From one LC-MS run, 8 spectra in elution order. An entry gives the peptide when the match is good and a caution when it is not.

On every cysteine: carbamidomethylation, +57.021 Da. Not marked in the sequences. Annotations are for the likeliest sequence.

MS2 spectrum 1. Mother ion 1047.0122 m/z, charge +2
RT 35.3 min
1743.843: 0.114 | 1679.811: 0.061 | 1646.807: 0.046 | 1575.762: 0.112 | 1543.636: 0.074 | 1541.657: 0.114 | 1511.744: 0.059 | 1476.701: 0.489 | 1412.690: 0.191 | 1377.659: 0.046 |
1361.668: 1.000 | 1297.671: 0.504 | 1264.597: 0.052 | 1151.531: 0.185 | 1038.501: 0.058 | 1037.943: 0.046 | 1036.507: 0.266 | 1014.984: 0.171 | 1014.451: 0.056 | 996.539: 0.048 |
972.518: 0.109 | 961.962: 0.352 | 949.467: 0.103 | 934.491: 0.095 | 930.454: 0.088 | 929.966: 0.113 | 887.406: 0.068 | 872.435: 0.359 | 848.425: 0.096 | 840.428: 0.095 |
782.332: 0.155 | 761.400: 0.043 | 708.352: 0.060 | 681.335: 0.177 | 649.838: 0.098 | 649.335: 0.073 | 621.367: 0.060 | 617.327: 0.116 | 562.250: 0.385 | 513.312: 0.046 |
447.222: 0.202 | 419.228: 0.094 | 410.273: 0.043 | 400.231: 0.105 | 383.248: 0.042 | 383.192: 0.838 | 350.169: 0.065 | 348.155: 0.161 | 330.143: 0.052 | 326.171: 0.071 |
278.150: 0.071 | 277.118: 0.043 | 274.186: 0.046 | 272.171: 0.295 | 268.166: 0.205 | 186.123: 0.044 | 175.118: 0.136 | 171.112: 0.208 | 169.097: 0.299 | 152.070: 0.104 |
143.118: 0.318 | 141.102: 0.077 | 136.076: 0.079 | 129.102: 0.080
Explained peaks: none
Sequences that fit: no reliable match
Measured neutral mass: 2092.010 Da

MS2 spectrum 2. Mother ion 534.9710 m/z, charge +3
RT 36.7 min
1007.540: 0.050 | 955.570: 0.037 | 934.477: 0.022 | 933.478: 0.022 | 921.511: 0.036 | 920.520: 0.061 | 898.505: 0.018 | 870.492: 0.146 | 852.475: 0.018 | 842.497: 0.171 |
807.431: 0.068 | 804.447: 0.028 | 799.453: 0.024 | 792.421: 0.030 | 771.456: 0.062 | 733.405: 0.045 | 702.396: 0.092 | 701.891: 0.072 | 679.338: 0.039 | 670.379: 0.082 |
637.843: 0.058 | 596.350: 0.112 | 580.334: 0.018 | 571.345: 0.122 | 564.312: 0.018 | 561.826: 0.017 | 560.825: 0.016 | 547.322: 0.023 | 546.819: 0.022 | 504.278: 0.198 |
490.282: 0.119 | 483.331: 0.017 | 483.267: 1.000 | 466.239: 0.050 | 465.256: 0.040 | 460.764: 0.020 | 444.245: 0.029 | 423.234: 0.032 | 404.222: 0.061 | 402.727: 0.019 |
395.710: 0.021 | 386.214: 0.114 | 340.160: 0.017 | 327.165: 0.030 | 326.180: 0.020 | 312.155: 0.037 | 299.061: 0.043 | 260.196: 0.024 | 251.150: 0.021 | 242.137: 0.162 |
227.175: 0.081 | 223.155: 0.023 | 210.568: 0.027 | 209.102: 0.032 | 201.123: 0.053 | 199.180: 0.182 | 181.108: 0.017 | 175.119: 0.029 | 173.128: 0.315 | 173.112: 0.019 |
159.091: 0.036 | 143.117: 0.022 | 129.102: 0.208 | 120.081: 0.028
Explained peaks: y(1) 175.12, y(4) 386.21, y(5) 483.27, y(5)^2 242.14, y(6) 596.35, y(7) 733.41, y(8) 804.45, y(8)^2 402.73, y(9) 933.48, y(11)^2 580.33, y(12)^2 637.84, y(13)^2 701.89, b(2) 201.12, b(4) 444.25, b(7) 799.45, b(8) 870.49, b(9) 1007.54, b(9)^2 504.28, b(10)^2 560.83, y(5)-17 466.24, b(8)-18 852.48, a(2) 173.13, a(7) 771.46, a(8) 842.50, int AH-28 181.11, int LL-28 199.18, int AH 209.10, int HI-28 223.16, int LL 227.18, int HI 251.15, y(13)^2+i 702.40, y(9)+i 934.48
Sequences that fit:
#1 SIKDLLEAHIPPGGR, 0.99
Chemical formula: C71H119N21O21
Calculated mass: 1601.8889 Da
Precursor error: +1.4 ppm
Share of listed intensity explained: 70%
Cleavages seen: 10 of 14
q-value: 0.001
Measured neutral mass: 1601.891 Da

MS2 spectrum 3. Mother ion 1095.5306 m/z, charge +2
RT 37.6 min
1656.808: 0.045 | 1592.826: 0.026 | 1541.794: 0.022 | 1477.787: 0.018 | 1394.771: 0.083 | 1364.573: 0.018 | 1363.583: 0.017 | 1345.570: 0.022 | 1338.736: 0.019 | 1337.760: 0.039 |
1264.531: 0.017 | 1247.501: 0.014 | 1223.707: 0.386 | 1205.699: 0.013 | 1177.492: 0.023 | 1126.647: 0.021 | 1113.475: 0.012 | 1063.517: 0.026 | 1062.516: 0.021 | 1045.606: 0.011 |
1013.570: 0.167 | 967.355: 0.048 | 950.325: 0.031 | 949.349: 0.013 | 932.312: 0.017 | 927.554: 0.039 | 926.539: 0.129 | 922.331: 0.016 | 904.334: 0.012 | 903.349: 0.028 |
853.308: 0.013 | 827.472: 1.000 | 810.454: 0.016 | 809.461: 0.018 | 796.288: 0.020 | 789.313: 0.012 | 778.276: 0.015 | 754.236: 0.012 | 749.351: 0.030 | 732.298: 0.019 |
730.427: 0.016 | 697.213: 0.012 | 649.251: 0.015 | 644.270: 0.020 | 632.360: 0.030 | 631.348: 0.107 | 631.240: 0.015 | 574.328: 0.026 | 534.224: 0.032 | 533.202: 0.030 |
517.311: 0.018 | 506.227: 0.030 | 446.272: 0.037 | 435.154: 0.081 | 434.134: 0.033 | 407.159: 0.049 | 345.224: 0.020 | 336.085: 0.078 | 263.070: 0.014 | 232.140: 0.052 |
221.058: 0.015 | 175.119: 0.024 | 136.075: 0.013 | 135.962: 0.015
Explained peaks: y(1) 175.12, y(2) 232.14, y(3) 345.22, y(4) 446.27, y(5) 517.31, y(6) 574.33, y(7) 631.35, y(8) 730.43, y(9) 827.47, y(10) 926.54, y(11) 1013.57, y(12) 1126.65, y(13) 1223.71, y(14) 1337.76, y(15) 1394.77, y(16) 1541.79, y(17) 1656.81, b(2) 221.06, b(3) 336.09, b(4) 435.15, b(5) 534.22, b(6) 649.25, b(7) 796.29, b(8) 853.31, b(9) 967.36, b(11) 1177.49, b(12) 1264.53, b(13) 1363.58, y(9)-18 809.46, y(9)-17 810.45, y(13)-18 1205.70, y(17)-64 1592.83, b(6)-18 631.24, b(7)-18 778.28, b(9)-64 903.35, b(9)-18 949.35, b(9)-17 950.33, b(12)-17 1247.50, b(13)-18 1345.57, a(4) 407.16, a(5) 506.23, int DM[Oxidation] 263.07, int DM[Oxidation]GN 434.13
Sequences that fit:
#1 GM[Dioxidation]DVVDM[Oxidation]GNPLSVPVGGATLGR, 0.90
Chemical formula: C90H152N26O33S2
Calculated mass: 2189.0457 Da
Precursor error: +0.5 ppm
Share of listed intensity explained: 88%
Cleavages seen: 20 of 21
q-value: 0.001
Measured neutral mass: 2189.047 Da

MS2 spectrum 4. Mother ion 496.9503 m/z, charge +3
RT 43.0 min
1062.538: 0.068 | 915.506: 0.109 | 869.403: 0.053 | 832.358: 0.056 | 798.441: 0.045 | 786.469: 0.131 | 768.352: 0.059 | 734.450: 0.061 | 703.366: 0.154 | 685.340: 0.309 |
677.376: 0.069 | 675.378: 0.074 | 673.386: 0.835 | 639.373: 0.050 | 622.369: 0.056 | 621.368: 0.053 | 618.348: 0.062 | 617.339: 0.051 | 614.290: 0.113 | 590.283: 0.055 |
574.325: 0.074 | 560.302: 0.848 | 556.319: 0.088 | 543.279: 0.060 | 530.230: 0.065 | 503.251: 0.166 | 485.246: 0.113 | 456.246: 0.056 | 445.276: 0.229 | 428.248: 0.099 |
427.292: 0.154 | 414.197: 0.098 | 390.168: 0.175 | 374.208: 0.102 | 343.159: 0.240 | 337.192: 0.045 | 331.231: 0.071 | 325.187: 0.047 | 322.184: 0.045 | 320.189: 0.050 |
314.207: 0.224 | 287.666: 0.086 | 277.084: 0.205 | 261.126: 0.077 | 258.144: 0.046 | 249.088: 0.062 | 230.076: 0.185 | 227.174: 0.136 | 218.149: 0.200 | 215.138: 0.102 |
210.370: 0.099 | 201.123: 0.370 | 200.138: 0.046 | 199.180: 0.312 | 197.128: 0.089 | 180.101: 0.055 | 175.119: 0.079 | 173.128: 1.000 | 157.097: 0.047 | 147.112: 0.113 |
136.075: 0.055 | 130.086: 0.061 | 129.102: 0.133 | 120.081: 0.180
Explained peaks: y(1) 147.11, y(2) 218.15, y(3) 331.23, y(4) 445.28, y(5) 560.30, y(6) 673.39, y(6)^2 337.19, y(7) 786.47, y(8) 915.51, y(9) 1062.54, b(2) 201.12, b(3) 314.21, b(4) 427.29, b(5) 574.33, b(6) 703.37, y(1)-18 129.10, y(1)-17 130.09, y(2)-18 200.14, y(4)-17 428.25, y(5)-17 543.28, b(5)-18 556.32, b(6)-64 639.37, b(7)-18 798.44, a(2) 173.13, int LI-28 199.18, int LI 227.17, int N[Deamidated]N 230.08, int M[Oxidation]E-28 249.09, int IM[Oxidation] 261.13, int M[Oxidation]E 277.08, int IN[Deamidated]N 343.16, int LIM[Oxidation] 374.21, int IM[Oxidation]E 390.17, int N[Deamidated]NIA 414.20, int LIN[Deamidated]N 456.25, int LIM[Oxidation]E 503.25
Sequences that fit:
#1 TVLIM[Oxidation]ELIN[Deamidated]NIAK, 0.98
Chemical formula: C66H117N15O21S
Calculated mass: 1487.8269 Da
Precursor error: +1.4 ppm
Share of listed intensity explained: 76%
Cleavages seen: 11 of 12
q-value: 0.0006
Measured neutral mass: 1487.829 Da

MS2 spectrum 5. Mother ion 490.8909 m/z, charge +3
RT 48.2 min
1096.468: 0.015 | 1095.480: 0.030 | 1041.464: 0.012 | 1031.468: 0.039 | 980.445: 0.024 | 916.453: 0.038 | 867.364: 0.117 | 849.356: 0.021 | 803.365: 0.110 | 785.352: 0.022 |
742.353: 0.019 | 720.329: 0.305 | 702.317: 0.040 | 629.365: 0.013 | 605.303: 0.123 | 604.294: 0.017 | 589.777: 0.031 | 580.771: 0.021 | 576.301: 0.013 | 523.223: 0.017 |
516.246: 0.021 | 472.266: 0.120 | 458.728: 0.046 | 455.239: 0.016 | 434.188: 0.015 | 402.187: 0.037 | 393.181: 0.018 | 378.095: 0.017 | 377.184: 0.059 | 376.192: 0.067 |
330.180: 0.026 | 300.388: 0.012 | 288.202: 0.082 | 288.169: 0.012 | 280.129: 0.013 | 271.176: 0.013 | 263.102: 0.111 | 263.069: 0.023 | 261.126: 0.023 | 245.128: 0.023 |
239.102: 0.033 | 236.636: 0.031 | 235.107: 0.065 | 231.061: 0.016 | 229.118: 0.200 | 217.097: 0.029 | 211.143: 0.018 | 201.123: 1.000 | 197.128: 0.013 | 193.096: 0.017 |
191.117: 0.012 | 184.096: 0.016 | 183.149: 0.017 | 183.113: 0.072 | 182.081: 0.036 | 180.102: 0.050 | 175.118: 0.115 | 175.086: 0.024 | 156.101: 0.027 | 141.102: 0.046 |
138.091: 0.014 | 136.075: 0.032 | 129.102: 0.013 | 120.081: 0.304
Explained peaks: y(1) 175.12, y(2) 288.20, y(4) 605.30, y(5) 720.33, y(6) 867.36, y(6)^2 434.19, y(7) 980.45, y(8) 1095.48, b(2) 229.12, b(5) 604.29, y(2)-17 271.18, y(3)-18 472.27, y(5)-18 702.32, y(6)-64 803.37, y(6)-18 849.36, y(6)-64^2 402.19, y(7)-64 916.45, a(2) 201.12, a(5) 576.30, int DD 231.06, int FD-28 235.11, int IM[Oxidation] 261.13, int M[Oxidation]D 263.07, int FD 263.10, int M[Oxidation]DD 378.10, int FDIM[Oxidation] 523.22, imm. F 120.08
Sequences that fit:
#1 DLFDIM[Oxidation]DDW[Oxidation]LR, 0.75
Measured neutral mass: 1469.651 Da

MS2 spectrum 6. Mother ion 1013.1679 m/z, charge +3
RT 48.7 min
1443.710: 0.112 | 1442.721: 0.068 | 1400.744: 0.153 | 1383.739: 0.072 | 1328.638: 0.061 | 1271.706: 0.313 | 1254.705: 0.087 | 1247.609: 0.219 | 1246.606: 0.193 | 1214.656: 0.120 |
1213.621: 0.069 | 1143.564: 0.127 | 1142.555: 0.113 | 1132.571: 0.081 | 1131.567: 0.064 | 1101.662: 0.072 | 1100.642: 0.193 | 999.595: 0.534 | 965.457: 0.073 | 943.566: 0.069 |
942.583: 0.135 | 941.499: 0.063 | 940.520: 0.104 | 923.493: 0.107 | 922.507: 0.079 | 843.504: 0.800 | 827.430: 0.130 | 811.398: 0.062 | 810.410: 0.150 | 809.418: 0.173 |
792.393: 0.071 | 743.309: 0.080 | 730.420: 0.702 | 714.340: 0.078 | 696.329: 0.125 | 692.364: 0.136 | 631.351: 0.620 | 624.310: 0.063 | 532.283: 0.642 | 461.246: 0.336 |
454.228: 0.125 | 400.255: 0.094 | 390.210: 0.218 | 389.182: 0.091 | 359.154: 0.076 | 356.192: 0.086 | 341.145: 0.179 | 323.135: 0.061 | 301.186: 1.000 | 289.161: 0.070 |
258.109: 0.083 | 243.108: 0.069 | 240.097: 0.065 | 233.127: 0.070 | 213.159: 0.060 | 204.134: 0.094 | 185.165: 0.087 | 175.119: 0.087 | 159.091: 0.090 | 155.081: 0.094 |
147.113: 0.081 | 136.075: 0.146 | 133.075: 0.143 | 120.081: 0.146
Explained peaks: y(1) 175.12, y(2) 289.16, y(3) 390.21, y(4) 461.25, y(5) 532.28, y(6) 631.35, y(7) 730.42, y(8) 843.50, y(10) 999.60, y(11) 1100.64, y(13) 1271.71, y(14) 1400.74, b(2) 258.11, b(3) 359.15, b(6) 714.34, b(7) 827.43, y(14)-17^2 692.36, b(2)-18 240.10, b(3)-18 341.15, b(4)-18 454.23, b(6)-18 696.33, b(7)-18 809.42, b(8)-18 922.51, int VI-28 185.17, int VI 213.16, int NQ 243.11, int LNQ 356.19, imm. F 120.08
Sequences that fit:
#1 EQTLNQLLTEM[Oxidation]DGFEGNTGVIVVAATNR isolated at M+1, 0.90
Chemical formula: C128H210N36O47S
Calculated mass: 3035.4870 Da
Share of listed intensity explained: 59%
Cleavages seen: 16 of 27
Measured neutral mass: 3036.482 Da (M+1 peak)

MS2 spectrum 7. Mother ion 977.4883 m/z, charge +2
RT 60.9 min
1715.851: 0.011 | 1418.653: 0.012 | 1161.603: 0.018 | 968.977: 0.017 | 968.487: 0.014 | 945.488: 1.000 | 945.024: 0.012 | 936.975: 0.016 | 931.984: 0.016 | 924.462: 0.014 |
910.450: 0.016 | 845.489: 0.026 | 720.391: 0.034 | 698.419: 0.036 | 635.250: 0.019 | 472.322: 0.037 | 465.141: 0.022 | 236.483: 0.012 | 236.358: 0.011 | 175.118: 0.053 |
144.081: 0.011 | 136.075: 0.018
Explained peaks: y(1) 175.12, y(4) 472.32, y(6) 698.42, y(7) 845.49, y(10) 1161.60, b(13)-64 1418.65, b(16)-64 1715.85, precursor-64^2 945.49, precursor-18^2 968.49, precursor-17^2 968.98
Sequences that fit:
#1 WAM[Oxidation]LGAFGCVFPELLAR, 0.30
#2 W[Oxidation]AMLGAFGCVFPELLAR, 0.10
Positional isomers that this scan does not fully resolve.
Measured neutral mass: 1952.962 Da

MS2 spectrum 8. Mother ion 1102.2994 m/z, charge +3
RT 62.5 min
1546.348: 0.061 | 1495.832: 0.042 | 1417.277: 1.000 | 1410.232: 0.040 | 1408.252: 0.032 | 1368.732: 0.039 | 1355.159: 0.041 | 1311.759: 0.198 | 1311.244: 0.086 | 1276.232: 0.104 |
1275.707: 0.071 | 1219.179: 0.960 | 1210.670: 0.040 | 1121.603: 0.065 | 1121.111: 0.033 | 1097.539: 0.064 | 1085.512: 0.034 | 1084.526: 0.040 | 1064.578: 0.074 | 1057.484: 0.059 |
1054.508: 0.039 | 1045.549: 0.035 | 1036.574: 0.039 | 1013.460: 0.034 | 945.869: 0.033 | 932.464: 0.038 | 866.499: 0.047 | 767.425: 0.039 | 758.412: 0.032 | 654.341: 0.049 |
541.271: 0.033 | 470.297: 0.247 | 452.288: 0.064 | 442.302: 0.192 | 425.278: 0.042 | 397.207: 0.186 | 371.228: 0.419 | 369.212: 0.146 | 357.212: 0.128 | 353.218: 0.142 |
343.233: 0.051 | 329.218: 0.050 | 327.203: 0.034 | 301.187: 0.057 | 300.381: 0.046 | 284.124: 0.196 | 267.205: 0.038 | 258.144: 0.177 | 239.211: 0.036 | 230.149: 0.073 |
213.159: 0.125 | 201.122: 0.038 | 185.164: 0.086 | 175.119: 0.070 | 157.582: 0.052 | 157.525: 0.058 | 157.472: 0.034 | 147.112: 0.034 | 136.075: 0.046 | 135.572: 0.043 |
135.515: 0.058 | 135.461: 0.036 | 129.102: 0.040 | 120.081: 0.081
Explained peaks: y(1) 175.12, y(21)^2 1064.58, y(22)^2 1121.11, y(24)^2 1219.18, y(26)^2 1311.24, y(28)^2 1417.28, b(2) 213.16, b(4) 371.23, b(5) 470.30, b(9) 866.50, y(24)-17^2 1210.67, b(4)-18 353.22, b(5)-18 452.29, a(2) 185.16, a(4) 343.23, a(5) 442.30, int VT 201.12, int VTG 258.14, int PDA 284.12, int VTGV 357.21, int PDAI 397.21, y(22)^2+i 1121.60
Sequences that fit:
#1 IVTGVPDAIPVIGSPLVELLRGSASVGQSTLTR isolated at M+2, 0.90
Chemical formula: C146H252N40O46
Calculated mass: 3301.8609 Da
Share of listed intensity explained: 67%
Cleavages seen: 8 of 32
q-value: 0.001
Measured neutral mass: 3303.876 Da (M+2 peak)

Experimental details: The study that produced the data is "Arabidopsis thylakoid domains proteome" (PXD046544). Material from Arabidopsis thaliana was analysed. Sample conditions: strain: Col-0; genotype: wild type; material: thylakoid stroma lamellae fraction. Protease: trypsin. Mass spectrometer Q Exactive, fragmentation HCD.